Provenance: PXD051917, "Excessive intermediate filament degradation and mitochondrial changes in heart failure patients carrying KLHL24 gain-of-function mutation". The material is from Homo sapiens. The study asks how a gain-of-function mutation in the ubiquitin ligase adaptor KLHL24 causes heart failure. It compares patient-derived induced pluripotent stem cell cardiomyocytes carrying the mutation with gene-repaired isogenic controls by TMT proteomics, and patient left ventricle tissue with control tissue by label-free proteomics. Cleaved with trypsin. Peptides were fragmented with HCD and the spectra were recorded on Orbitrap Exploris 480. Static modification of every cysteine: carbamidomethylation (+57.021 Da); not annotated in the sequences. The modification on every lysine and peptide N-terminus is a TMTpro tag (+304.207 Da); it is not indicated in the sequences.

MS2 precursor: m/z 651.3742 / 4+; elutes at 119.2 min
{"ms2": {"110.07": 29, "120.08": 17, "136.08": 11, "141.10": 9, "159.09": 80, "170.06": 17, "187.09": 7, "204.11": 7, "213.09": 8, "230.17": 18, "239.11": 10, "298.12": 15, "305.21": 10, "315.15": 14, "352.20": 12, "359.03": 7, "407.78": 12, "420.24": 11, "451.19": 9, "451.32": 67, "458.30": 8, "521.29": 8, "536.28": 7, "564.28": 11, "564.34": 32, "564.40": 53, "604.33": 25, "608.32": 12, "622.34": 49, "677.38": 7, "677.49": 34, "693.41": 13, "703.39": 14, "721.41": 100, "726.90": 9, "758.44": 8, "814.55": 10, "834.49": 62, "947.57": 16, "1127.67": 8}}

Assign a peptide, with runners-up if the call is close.
#1 DTTVIIWQVDPDTHLLK	secure

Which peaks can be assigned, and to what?
imm(H) (110.07), imm(W) (159.09), int. DP (213.09), int. TH (239.11), intact tag (305.21), int. WQ (315.15), int. THL (352.20), y4^2 (407.78), b1 (420.24), int. PDTH (451.19), y1 (451.32), y5^2 (458.30), b2 (521.29), int. PDTHL (564.28), y7^2 (564.34), y2 (564.40), b3-H2O (604.33), b3 (622.34), y3 (677.49), a4 (693.41), b4-H2O (703.39), b4 (721.41), y10-NH3^2 (726.90), y4 (814.55), b5 (834.49), b6 (947.57), y7 (1127.67)

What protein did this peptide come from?
WD repeat-containing protein 26 (WDR26, Q9H7D7), residues 376 to 392.

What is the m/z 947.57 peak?
That's b6 at m/z 947.57, in other words the first 6 residues (DTTVII), charge 1+.

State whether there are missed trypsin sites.
Missed sites: 0.